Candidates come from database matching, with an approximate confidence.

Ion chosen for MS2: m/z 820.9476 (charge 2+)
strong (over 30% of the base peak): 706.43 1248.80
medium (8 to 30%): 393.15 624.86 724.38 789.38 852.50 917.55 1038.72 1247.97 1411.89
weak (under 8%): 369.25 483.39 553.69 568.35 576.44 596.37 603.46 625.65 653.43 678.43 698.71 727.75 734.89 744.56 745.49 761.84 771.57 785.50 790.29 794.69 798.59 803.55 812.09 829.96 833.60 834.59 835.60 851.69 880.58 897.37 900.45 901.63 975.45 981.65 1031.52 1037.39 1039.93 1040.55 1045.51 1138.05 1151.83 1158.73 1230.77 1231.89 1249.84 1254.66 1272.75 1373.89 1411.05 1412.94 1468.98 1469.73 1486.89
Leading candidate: TQYPLWQQLNTLK(+8) (99%)
PTMs: a heavy SILAC label on K13; Molecular formula: C70[13C]6H117N17[15N]2O21; Protein match: Uncharacterized protein (NWMN_0347, A0A0H3K6W6); Neutral mass: 1639.881 Da; Order not fixed by the main ion series: T1-Q2, T11-K13
Identified fragments:
y3+ 369.25
y4+ 483.39
y5+ 596.37
y6+ 724.38
y7+ 852.50
y8+ 1038.72
y9+ 1151.83
y9++ 576.44
y10+ 1248.80
y10++ 624.86
y11+ 1411.89
y11++ 706.43
b3+ 393.15
b6+ 789.38
b7+ 917.55
b9+ 1158.73
b10+ 1272.75
y7-NH3+ 835.60
y10-H2O+ 1230.77
precursor-H2O++ 812.09
b6+ isotope 790.29
y10+ isotope 1249.84
y11+ isotope 1412.94

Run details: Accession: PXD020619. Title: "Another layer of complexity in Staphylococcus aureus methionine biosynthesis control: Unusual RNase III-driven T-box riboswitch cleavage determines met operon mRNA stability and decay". organism=Staphylococcus aureus subsp. aureus str. Newman. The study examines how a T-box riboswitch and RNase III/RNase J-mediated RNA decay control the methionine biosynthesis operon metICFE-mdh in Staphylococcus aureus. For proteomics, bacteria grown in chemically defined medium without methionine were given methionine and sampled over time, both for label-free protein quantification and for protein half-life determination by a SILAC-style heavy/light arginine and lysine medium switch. Proteolytic enzyme: trypsin. Fragmentation by CID. Low-resolution MS/MS; allow 0.5 m/z on fragment masses.